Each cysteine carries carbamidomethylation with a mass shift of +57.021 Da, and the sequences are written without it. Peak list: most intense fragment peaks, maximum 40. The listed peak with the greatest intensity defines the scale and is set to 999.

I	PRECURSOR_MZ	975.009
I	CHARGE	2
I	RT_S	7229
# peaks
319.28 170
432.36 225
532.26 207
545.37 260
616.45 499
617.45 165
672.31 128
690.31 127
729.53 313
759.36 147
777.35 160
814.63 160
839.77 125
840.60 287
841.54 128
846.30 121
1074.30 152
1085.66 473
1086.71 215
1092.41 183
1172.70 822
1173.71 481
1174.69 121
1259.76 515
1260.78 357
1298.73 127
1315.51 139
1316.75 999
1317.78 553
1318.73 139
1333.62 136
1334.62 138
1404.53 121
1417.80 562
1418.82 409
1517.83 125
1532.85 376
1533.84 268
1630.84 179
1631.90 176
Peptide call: TSDLDTGSSEVQIALLTAK
Assignment confidence: 0.99
Modified residues: none; Monoisotopic mass: 1948.0001 Da; Bonds covered: 12 of 18; From protein: Small ribosomal subunit protein uS15 (rpsO, Q6MMS3); Location: 17-35; Protein's organism: Bdellovibrio bacteriovorus; Stretches of unproven order: T1-L4, E10-V11, T17-K19
What each peak is:
ion	m/z
y3	319.28
y4	432.36
b5	532.26
y5	545.37
y6	616.45
y6 13C	617.45
b7-H2O	672.31
b7	690.31
y7	729.53
b8-H2O	759.36
b8	777.35
y16-H2O++	814.63
y8-NH3	840.60
y8-NH3 13C	841.54
b9-H2O	846.30
y10	1085.66
y10 13C	1086.71
b11	1092.41
y11	1172.70
y11 13C	1173.71
y12	1259.76
y12 13C	1260.78
y13-H2O	1298.73
y13	1316.75
y13 13C	1317.78
b13	1333.62
b13 13C	1334.62
b14	1404.53
y14	1417.80
y14 13C	1418.82
b15	1517.83
y15	1532.85
y15 13C	1533.84
b16	1630.84
b16 13C	1631.90

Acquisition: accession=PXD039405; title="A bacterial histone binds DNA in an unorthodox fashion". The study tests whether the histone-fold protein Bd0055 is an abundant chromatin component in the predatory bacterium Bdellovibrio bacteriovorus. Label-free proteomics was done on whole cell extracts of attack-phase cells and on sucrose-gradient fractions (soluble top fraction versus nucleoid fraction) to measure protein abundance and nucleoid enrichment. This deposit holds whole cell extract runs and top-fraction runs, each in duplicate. Sample details: organism: Bdellovibrio bacteriovorus; material: cells; extract: sucrose gradient top fraction (soluble cytosolic proteins); method: LTQ Orbitrap Velos, CID, 120 min stepped gradient. The sample was digested using trypsin. Fragmentation used: CID. Fragment tolerance: 0.5 m/z.